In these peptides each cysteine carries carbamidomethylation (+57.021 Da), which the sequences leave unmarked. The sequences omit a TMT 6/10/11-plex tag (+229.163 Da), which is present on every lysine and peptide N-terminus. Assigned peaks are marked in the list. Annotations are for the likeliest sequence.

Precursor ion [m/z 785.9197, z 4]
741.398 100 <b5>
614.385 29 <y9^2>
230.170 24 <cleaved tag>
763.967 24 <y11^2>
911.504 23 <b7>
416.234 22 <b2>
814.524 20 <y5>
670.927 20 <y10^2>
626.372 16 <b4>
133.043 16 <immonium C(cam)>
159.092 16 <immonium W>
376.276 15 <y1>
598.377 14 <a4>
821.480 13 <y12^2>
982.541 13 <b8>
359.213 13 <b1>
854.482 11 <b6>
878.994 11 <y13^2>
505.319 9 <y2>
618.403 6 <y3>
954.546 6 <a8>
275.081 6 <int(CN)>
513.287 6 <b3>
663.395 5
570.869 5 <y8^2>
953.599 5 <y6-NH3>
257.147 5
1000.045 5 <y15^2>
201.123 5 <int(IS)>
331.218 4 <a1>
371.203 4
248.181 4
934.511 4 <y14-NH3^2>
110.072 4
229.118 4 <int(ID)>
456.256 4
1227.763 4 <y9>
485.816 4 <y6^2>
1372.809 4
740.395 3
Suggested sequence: EGPIDLGACNQDDWISAVRPVIEK
Confidence: secure, 99%
Formula: C132[13C]8H224N34[15N]2O43S | Theoretical neutral mass: 3139.6378 Da | Precursor error: +3.8 ppm | Cleavages seen: 20 of 23 | Neutral mass: 3139.650 Da

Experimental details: The biological material was derived from Homo sapiens. Recorded for this sample: run type: fraction series; material: cells; fraction: 5. Digestion: trypsin. Fragmentation was carried out by HCD, with Q Exactive HF as the instrument.